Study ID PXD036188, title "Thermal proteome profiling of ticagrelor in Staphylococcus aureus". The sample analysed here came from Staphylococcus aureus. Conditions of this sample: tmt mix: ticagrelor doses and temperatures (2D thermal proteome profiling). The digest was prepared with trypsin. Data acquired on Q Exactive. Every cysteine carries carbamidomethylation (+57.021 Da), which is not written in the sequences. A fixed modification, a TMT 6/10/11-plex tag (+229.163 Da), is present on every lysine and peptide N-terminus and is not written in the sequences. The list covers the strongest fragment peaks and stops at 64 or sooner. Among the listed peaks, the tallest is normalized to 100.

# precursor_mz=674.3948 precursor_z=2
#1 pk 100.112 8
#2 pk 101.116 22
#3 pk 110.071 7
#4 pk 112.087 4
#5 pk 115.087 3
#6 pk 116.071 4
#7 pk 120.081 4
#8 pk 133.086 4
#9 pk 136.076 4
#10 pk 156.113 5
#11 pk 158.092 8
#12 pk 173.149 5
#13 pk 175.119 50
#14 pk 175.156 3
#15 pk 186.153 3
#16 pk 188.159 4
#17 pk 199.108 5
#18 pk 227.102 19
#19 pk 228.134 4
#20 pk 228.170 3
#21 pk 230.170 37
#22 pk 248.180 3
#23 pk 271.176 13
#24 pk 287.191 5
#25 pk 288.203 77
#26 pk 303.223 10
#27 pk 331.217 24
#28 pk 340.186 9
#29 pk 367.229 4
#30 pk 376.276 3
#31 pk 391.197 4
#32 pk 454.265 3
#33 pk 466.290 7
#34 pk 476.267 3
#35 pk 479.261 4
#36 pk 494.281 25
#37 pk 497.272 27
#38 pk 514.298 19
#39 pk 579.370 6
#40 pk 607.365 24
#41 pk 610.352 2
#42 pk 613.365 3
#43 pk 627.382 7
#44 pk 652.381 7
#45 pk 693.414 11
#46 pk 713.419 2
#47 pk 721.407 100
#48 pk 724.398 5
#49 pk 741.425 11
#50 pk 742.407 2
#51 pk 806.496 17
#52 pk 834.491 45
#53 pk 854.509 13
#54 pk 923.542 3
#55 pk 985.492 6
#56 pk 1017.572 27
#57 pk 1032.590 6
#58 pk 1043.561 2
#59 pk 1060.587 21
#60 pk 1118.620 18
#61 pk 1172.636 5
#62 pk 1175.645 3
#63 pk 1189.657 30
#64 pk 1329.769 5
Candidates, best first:
#1 TYLNIPELR	0.99
Calculated mass: 1346.7761 Da; Error: -0.8 ppm; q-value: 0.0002; Species: Staphylococcus aureus
Assigned peaks: 112.087 (R-NH3 immonium); 136.076 (Y immonium); 158.092 (y1-NH3); 175.119 (y1); 199.108 (int. PE-CO); 227.102 (int. PE); 228.134 (int. LN); 230.170 (tag ion); 271.176 (y2-NH3); 288.203 (y2); 303.223 (a1); 331.217 (b1); 340.186 (int. IPE); 391.197 (int. YLN); 466.290 (a2); 476.267 (b2-H2O); 494.281 (b2); 497.272 (y4-NH3); 514.298 (y4); 579.370 (a3); 607.365 (b3); 610.352 (y5-NH3); 627.382 (y5); 693.414 (a4); 721.407 (b4); 724.398 (y6-NH3); 741.425 (y6); 806.496 (a5); 834.491 (b5); 854.509 (y7); 1017.572 (y8); 1032.590 (a7); 1043.561 (b7-NH3); 1060.587 (b7)